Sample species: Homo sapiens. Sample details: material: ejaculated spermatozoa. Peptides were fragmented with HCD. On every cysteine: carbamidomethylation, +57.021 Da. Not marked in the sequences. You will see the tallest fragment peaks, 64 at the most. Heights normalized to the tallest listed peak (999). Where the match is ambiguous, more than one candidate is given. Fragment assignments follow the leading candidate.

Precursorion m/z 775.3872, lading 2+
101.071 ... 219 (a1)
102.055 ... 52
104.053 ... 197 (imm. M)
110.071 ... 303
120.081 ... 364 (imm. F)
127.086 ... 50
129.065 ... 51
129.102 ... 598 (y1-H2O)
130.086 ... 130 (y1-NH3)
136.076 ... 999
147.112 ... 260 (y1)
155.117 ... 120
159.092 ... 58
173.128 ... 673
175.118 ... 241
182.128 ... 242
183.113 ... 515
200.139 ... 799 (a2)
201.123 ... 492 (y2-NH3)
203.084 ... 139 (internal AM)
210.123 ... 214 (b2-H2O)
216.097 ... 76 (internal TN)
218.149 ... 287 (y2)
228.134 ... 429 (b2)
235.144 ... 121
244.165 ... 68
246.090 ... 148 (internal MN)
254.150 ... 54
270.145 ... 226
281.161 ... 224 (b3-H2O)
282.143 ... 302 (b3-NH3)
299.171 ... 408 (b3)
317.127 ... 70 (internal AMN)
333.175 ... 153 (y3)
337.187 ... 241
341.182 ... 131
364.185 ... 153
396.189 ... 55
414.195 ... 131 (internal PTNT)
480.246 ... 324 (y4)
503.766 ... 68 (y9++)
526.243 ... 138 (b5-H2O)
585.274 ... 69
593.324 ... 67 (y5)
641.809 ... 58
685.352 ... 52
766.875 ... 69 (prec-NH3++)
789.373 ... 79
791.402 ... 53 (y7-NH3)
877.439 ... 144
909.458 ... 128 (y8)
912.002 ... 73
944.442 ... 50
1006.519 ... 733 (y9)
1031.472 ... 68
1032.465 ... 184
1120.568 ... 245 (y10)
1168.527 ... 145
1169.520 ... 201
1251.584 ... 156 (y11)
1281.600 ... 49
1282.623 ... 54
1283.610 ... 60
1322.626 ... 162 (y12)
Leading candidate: QVAMNPTNTIFDAK (0.99)
Mods: none | Elemental formula: C67H108N18O22S | Precursor mass error: -0.5 ppm | Intensity explained: 58% | Protein's organism: Homo sapiens